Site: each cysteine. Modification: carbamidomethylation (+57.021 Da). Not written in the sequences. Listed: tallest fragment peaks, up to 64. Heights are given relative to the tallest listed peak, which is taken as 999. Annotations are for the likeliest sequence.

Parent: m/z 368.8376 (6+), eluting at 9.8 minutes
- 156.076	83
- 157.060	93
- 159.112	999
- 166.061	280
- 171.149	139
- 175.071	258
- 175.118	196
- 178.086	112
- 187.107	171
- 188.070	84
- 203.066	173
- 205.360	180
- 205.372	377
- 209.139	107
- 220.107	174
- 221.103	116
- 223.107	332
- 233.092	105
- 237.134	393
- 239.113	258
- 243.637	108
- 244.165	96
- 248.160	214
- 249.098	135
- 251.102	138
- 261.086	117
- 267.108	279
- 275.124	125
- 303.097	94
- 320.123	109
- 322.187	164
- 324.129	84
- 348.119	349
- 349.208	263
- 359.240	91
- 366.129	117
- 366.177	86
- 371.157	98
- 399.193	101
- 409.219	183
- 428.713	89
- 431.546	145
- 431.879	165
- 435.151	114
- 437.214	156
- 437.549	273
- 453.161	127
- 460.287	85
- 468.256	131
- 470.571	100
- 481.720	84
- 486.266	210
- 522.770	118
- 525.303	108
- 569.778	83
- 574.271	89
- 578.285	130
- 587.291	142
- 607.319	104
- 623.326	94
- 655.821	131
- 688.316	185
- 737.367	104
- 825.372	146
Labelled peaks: y2 at 248.16 | y3 at 349.21 | y4 at 486.27 | y4++ at 243.64 | y5 at 623.33 | y6 at 737.37 | y9++ at 522.77 | y10++ at 587.29 | y11++ at 655.82 | y11+++ at 437.55 | y12+++ at 470.57 | b2 at 203.07 | b3 at 366.13 | b4 at 453.16 | y4-H2O at 468.26 | y7-H2O++ at 428.71 | y10-H2O++ at 578.29 | b3-H2O at 348.12 | b4-H2O at 435.15 | a2 at 175.07 | internal-HEG at 324.13 | internal-VHE at 366.18 | internal-HEGL at 437.21
Putative peptide: N[Deamidated]SYSCSVVHEGLHNHHTTK (98%)
Formula: C92H138N30O32S
Theoretical neutral mass: 2206.9814 Da
Precursor mass error: +0.2 ppm
Share of listed intensity explained: 33%
Bond coverage: 12 of 18
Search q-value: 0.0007
Residues the ladder does not order: N1-S2, C5-V7, G11-H13, T18-K19

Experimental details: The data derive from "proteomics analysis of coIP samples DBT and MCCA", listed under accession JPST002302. The specimen is from Mus musculus. The sample: genotype: wild type; treatment: IgG control pull-down. The sample was digested using trypsin. The mass spectrometer used was Q Exactive, with HCD as the fragmentation method.